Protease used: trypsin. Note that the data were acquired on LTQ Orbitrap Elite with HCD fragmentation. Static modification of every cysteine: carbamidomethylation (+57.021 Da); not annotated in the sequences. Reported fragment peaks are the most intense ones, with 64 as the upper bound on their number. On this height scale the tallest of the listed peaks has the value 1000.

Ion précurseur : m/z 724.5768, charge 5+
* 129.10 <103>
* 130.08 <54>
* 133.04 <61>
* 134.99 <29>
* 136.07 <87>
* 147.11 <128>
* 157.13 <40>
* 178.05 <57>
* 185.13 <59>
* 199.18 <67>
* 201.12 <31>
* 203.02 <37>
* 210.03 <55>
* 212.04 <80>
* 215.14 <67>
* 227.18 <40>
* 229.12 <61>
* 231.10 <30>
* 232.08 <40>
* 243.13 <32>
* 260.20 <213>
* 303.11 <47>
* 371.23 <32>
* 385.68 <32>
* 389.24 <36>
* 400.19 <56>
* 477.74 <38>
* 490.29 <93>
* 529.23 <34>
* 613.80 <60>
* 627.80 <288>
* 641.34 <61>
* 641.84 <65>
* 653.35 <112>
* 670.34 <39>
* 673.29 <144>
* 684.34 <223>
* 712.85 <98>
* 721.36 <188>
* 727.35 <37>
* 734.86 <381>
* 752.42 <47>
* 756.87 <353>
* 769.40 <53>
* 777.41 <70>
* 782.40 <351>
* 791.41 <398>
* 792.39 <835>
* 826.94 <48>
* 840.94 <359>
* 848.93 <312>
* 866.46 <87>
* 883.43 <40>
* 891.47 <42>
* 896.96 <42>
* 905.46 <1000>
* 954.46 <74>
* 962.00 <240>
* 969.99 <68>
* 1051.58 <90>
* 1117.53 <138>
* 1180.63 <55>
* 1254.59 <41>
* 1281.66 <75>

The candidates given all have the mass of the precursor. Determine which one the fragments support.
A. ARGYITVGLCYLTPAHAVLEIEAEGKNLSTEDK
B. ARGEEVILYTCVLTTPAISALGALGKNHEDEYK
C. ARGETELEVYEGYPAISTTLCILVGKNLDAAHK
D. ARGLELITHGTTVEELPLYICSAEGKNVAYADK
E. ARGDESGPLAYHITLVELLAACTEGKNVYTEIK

E, peptide ARGDESGPLAYHITLVELLAACTEGKNVYTEIK.

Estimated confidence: 0.99
Identified fragments:
- 129.10: y1-H2O
- 130.08: y1-NH3
- 133.04: imm. C(cam)
- 136.07: imm. Y
- 147.11: y1
- 157.13: int LA-CO
- 185.13: int LA
- 199.18: int LL-CO
- 201.12: int VE-CO
- 215.14: int IT
- 227.18: int LL
- 229.12: int VE
- 231.10: int TE
- 232.08: int AC
- 243.13: int EL
- 260.20: y2
- 303.11: int AAC
- 371.23: y3-H2O
- 385.68: b8++
- 389.24: y3
- 400.19: b4
- 477.74: b10++
- 490.29: y4
- 529.23: b5
- 627.80: b12++
- 641.34: y11++
- 641.84: y11++ 13C
- 653.35: y5
- 673.29: b7
- 684.34: b13++
- 721.36: y12++
- 734.86: b14++
- 752.42: y6
- 756.87: y13++
- 782.40: b15-H2O++
- 791.41: b15++
- 792.39: y14++
- 840.94: b16++
- 848.93: y15++
- 866.46: y7
- 883.43: b9
- 905.46: b17++
- 954.46: b10
- 962.00: b18++
- 969.99: y17++
- 1051.58: y9
- 1117.53: b11
- 1180.63: y10
- 1254.59: b12
- 1281.66: y11